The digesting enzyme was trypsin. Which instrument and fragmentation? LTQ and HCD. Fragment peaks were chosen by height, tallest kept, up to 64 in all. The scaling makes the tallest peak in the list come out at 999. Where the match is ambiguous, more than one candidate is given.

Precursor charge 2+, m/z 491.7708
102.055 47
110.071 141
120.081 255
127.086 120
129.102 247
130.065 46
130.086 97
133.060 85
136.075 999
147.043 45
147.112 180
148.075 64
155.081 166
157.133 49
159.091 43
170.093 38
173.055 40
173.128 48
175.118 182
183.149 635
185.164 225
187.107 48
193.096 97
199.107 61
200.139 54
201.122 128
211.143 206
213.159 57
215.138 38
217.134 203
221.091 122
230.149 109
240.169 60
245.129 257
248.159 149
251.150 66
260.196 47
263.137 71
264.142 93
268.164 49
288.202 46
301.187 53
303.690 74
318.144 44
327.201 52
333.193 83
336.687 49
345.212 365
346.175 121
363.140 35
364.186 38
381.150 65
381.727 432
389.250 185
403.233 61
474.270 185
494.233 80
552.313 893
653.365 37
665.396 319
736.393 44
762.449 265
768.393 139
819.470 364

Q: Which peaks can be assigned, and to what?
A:
175.118: y(1)
288.202: y(2)
389.250: y(3)
552.313: y(4)
665.396: y(5)
762.449: y(6)
381.727: y(6)++
819.470: y(7)
221.091: b(2)
318.144: b(3)
193.096: a(2)
127.086: internal-GP-CO
155.081: internal-GP
183.149: internal-PI-CO
211.143: internal-PI
215.138: internal-TL
268.164: internal-GPI
136.075: Y immonium

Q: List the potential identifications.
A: YGPIYTLR (99%)

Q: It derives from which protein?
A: CYP77A6 (AXX17_At3g10390, A0A384LHU4), residues 77 to 84 (other genes whose proteins hold it: 3).